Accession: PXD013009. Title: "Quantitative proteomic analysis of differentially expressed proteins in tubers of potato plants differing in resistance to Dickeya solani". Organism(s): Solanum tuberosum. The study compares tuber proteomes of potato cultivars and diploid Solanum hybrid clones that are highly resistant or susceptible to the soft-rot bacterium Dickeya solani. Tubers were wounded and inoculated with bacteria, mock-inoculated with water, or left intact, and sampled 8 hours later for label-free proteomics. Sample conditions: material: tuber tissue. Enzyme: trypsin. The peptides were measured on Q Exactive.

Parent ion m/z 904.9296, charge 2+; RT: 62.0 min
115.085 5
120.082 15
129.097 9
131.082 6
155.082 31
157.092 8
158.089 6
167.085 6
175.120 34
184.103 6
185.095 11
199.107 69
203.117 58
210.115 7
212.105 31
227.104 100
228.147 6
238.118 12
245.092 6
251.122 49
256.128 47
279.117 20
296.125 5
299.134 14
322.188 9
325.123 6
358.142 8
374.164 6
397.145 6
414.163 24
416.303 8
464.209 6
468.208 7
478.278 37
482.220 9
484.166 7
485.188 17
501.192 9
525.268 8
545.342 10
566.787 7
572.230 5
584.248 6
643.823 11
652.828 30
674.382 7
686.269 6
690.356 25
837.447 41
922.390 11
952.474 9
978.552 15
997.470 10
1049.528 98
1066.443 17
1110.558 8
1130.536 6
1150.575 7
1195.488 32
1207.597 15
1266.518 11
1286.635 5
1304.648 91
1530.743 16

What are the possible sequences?
1) FMPEPGTPDYEELKR, confident

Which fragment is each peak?
175.120 -> y1, 545.342 -> y4, 674.382 -> y5, 837.447 -> y6, 952.474 -> y7, 1049.528 -> y8, 525.268 -> y8(2+), 1150.575 -> y9, 1207.597 -> y10, 1304.648 -> y11, 652.828 -> y11(2+), 1530.743 -> y13, 279.117 -> b2, 566.787 -> y9-H2O(2+), 1286.635 -> y11-H2O, 643.823 -> y11-H2O(2+), 584.248 -> b5-H2O, 251.122 -> a2, 155.082 -> internal-PG, 199.107 -> internal-TP, 227.104 -> internal-PE, 238.118 -> internal-PGT-H2O, 256.128 -> internal-PGT, 358.142 -> internal-MPE, 468.208 -> internal-PGTPD, 120.082 -> imm(F)

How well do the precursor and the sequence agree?
From the calculated m/z, 904.9298, an error of -0.2 ppm follows.

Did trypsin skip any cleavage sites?
1 found, after K14.